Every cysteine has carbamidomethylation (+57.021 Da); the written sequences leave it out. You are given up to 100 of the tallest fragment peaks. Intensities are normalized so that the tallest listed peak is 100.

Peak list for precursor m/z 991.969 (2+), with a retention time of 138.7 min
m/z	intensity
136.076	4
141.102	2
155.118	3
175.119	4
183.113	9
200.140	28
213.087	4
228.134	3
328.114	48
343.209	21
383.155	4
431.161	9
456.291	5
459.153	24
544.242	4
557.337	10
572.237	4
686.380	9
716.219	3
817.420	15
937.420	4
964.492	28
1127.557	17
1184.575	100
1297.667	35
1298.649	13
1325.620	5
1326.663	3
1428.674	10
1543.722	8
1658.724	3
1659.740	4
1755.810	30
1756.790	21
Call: NLPDDMIGYFMETLPAR
Probability correct: 0.99
Also possible: none found
Chemical formula: C88H135N21O27S2
Protein: Nitroreductase family protein (IGS65_002115, A0AAX1K3F2)
Measured neutral mass: 1981.923 Da
Order not fixed by the main ion series: N1-L2, P3-D4, D5-M6, P15-A16
Matched peaks:
136.076  immonium Y
175.119  y1+
200.140  a2+
213.087  int PD
228.134  b2+
328.114  int PDD
343.209  y3+
456.291  y4+
459.153  int PDDM
557.337  y5+
572.237  int PDDMI
686.380  y6+
817.420  y7+
964.492  y8+
1127.557  y9+
1184.575  y10+
1297.667  y11+
1543.722  y13+
1755.810  y15+

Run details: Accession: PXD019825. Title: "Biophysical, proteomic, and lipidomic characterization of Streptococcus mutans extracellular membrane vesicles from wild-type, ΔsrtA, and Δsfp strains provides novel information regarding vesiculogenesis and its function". Source organism: Streptococcus mutans serotype C. Sample details: material: cytoplasmic membrane; medium: Terleckyj defined medium; genotype: srtA deletion. Digestion of the proteins employed trypsin. Instrument = Q Exactive HF.